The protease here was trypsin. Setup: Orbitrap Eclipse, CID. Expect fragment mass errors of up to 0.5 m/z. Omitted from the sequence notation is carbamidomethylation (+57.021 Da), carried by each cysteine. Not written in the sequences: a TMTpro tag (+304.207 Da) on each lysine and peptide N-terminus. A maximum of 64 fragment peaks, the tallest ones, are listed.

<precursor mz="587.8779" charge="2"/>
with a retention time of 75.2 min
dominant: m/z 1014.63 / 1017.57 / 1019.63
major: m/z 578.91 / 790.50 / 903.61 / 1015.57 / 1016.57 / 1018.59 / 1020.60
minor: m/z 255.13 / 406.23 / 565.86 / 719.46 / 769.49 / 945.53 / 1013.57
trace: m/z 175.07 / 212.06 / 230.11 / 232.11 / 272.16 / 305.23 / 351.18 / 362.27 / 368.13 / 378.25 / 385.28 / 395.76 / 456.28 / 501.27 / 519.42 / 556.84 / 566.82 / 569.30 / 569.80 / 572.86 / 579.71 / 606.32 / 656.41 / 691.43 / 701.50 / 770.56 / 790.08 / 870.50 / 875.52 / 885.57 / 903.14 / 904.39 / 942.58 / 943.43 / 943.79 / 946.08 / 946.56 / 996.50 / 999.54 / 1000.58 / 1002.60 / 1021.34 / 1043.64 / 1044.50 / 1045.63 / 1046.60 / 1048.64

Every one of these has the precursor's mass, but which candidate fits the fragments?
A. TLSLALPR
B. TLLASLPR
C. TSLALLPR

A, that is, TLSLALPR. Matches among the b and y ions: 14 for A, 10 for B and 10 for C.

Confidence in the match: 99%
Annotated peaks: 175.07 -> y1 | 255.13 -> y2-NH3 | 272.16 -> y2 | 368.13 -> y3-NH3 | 378.25 -> a1 | 385.28 -> y3 | 406.23 -> b1 | 456.28 -> y4 | 519.42 -> b2 | 569.30 -> y5 | 578.91 -> prec-H2O²⁺ | 606.32 -> b3 | 656.41 -> y6 | 719.46 -> b4 | 769.49 -> y7 | 770.56 -> y7 iso1 | 790.50 -> b5 | 885.57 -> b6-H2O | 903.61 -> b6 | 1000.58 -> b7